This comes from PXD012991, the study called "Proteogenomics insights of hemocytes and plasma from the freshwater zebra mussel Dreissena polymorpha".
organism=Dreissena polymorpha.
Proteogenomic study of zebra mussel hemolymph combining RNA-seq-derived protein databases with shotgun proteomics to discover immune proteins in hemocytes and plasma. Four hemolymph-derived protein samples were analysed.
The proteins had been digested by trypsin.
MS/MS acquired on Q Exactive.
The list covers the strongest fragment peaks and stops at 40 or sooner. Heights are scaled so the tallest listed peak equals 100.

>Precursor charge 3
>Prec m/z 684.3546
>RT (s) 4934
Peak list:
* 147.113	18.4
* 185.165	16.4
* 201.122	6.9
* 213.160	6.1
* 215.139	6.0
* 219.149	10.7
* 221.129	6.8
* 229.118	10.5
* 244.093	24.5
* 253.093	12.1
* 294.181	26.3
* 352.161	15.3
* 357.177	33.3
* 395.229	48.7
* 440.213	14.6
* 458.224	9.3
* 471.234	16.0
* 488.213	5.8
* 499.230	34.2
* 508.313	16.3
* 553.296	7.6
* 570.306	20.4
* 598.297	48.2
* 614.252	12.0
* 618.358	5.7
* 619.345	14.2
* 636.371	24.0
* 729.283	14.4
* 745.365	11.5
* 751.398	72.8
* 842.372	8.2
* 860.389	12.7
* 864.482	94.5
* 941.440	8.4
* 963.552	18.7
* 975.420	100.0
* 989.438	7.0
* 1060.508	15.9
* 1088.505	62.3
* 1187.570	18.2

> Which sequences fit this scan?
FVDHVFDDLVIDQITFK
Estimated confidence: almost certain, 99%

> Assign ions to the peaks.
147.11	y1 +K
294.18	y2 +F
395.23	y3 +T
508.31	y4 +I
636.37	y5 +Q
751.40	y6 +D
864.48	y7 +I
963.55	y8 +V
499.23	b4
598.30	b5 +V
745.37	b6 +F
860.39	b7 +D
975.42	b8 +D
488.21	b8 2+
1088.51	b9 +L
1187.57	b10 +V
618.36	y5-H2O
619.35	y5-NH3
219.15	a2
471.23	a4
570.31	a5
1060.51	a9
185.17	LV-CO internal
201.12	DL-CO internal
213.16	LV internal
215.14	IT internal
229.12	DL internal
244.09	DQ internal
253.09	DH internal
352.16	VDH internal
357.18	IDQ internal
458.22	DQIT internal

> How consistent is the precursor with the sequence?
Theoretical m/z 684.3543; mass error +0.4 ppm.

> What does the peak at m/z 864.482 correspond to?
The peak at m/z 864.482 is y7: the last 7 residues (IDQITFK), charge 1+.